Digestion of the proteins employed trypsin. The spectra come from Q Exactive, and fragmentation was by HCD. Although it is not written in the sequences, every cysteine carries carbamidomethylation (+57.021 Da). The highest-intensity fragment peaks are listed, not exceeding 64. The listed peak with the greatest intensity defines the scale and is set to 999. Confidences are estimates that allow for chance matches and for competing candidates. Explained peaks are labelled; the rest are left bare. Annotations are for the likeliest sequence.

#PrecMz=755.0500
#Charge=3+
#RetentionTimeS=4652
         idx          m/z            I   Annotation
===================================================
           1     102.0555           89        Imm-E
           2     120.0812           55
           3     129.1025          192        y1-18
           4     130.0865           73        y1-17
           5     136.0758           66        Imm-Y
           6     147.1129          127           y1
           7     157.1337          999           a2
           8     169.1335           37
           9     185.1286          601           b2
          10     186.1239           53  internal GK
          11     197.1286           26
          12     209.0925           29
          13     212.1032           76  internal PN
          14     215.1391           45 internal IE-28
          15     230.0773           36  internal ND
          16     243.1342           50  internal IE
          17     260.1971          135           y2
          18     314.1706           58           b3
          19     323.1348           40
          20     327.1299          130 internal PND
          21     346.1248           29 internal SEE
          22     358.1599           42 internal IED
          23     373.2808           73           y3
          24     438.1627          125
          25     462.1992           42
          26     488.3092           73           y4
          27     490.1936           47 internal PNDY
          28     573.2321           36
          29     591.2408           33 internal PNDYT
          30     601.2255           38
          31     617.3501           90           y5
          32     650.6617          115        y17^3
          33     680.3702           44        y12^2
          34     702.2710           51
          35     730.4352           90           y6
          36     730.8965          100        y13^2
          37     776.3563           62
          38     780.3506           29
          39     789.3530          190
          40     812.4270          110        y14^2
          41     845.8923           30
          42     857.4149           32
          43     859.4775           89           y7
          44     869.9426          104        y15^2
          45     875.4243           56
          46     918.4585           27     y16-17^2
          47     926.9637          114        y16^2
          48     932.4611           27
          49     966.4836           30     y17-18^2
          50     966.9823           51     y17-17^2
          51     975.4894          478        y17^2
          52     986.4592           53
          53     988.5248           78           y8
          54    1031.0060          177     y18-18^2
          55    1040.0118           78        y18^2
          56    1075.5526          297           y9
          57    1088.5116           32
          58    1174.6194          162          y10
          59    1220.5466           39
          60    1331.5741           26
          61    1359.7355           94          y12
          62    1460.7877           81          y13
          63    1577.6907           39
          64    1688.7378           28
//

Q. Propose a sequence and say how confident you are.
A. {"AIEPNDYTGKVSEEIEDIIK": 0.99}